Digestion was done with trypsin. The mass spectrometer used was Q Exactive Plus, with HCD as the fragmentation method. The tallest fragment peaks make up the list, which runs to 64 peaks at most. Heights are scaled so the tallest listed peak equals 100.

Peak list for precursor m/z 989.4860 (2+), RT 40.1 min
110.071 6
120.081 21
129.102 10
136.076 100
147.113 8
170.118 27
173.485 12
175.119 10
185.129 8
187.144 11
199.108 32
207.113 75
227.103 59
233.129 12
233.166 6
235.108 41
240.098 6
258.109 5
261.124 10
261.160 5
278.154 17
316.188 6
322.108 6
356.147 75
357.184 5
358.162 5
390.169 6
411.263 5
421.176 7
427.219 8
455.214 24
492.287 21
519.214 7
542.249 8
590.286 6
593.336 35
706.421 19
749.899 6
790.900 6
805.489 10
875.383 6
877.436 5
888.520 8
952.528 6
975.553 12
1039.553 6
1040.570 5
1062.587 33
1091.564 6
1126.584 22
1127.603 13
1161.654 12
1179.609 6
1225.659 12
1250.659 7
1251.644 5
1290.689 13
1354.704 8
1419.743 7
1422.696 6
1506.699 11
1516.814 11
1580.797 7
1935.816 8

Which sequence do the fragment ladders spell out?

In neutral form, the 2+ precursor at m/z 989.4860 has a mass of 1976.957 Da.

Starting from water plus a proton (19.018), the y series reads from the C-terminus:
y1 147.113: +128.095 = K
y2 278.154: +131.041 = M
y? 492.287: +214.133 = a gap consistent with L/I + T
y? 593.336: +101.049 = T
y? 706.421: +113.085 = L/I
y? 805.489: +99.068 = V
y? 952.528: +147.039 = M(+15.99)
y? 1039.553: +87.025 = S
y? 1126.584: +87.031 = S
y? 1225.659: +99.075 = V
y? 1354.704: +129.045 = E
y? 1580.797: +226.093 = a gap consistent with E + P
How far from the last y ion to MH+? 397.17 = a gap, not read here

Reading, N- to C-terminus: <gap 397.17><gap 226.093>EVSSM(ox)VLT<gap 214.133>MK (unresolved stretches are given as masses). Any L could be I.

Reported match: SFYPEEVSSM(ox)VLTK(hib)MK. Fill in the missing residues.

- SFY: calculated 397.164, observed 397.17
- PE: calculated 226.095, observed 226.093
- K(hib): calculated 214.132, observed 214.133
The peptide's calculated mass is 1976.948 Da.

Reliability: high
Peak labels: 147.11: y1; 278.15: y2; 492.29: y3; 593.34: y4; 706.42: y5; 805.49: y6; 952.53: y7; 1039.55: y8; 1126.58: y9; 1225.66: y10; 1354.70: y11; 1580.80: y13; 790.90: y13 2+; 235.11: b2; 129.10: y1-H2O; 261.12: y2-NH3; 888.52: y7-CH4SO; 975.55: y8-CH4SO; 1062.59: y9-CH4SO; 1161.65: y10-CH4SO; 1419.74: y12-CH4SO; 207.11: a2; 199.11: int. PE-CO; 227.10: int. PE; 316.19: int. TK(hib); 322.11: int. SSM(ox); 356.15: int. PEE; 358.16: int. EEV; 390.17: int. YPE; 421.18: int. VSSM(ox); 455.21: int. PEEV; 519.21: int. YPEE; 542.25: int. PEEVS; 120.08: imm(F); 136.08: imm(Y)